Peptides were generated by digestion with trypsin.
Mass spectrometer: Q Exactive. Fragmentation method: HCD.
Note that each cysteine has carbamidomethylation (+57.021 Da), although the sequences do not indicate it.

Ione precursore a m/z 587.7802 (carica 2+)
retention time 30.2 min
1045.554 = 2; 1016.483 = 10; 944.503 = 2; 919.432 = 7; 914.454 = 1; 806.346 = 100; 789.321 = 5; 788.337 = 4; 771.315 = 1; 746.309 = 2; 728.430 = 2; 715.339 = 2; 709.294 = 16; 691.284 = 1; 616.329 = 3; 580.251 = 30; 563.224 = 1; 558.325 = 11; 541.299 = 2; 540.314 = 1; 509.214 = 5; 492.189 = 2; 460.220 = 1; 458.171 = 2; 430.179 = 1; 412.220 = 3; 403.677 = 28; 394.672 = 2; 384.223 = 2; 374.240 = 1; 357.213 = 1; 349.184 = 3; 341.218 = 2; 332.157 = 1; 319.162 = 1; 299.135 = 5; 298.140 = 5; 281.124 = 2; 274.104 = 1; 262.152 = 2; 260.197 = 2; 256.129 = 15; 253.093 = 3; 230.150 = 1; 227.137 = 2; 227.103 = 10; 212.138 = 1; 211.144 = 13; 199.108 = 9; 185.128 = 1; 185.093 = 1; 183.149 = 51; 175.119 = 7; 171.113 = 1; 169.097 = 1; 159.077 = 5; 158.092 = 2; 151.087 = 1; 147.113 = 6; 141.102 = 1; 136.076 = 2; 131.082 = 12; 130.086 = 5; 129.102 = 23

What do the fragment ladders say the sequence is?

Precursor: m/z 587.7802; charge: 2+; neutral mass: 1173.546 Da.

y ladder, starting at 19.018 for water plus a proton, read from the C-terminus:
y1 175.119: +156.101 = R
y2 262.152: +87.033 = S
y3 349.184: +87.032 = S
y4 509.214: +160.030 = C(+57.02)
y5 580.251: +71.037 = A
y6 709.294: +129.043 = E
y7 806.346: +97.052 = P
y8 919.432: +113.086 = L/I
y9 1016.483: +97.051 = P
From the final y ion to the whole peptide (MH+): 158.07 = a gap that could be A + S, or G + T

b ions, from the N-terminus, starting at a proton (1.007):
b2 159.077: +158.070 = a gap that could be A + S, or G + T
b3 256.129: +97.052 = P

These singly charged ions give only part of the sequence: <158.070>PLPEACSSR. I and L are not distinguished.

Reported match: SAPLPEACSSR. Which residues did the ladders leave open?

Gap 158.070 -> SA (158.069)
Its calculated mass is 1173.545 Da, and the precursor gives 1173.546.

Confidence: 0.99
Fragment assignments: y1 at 175.119, y2 at 262.152, y3 at 349.184, y4 at 509.214, y5 at 580.251, y6 at 709.294, y7 at 806.346, y7 2+ at 403.677, y8 at 919.432, y8 2+ at 460.220, y9 at 1016.483, b2 at 159.077, b3 at 256.129, y1-NH3 at 158.092, y3-NH3 at 332.157, y4-NH3 at 492.189, y5-NH3 at 563.224, y6-H2O at 691.284, y7-H2O at 788.337, y7-NH3 at 789.321, y7-H2O 2+ at 394.672, a2 at 131.082, internal AP-CO at 141.102, internal AP at 169.097, internal PL-CO at 183.149, internal PE-CO at 199.108, internal PL at 211.144, internal PE at 227.103, internal PEA at 298.140, internal PEAC at 458.171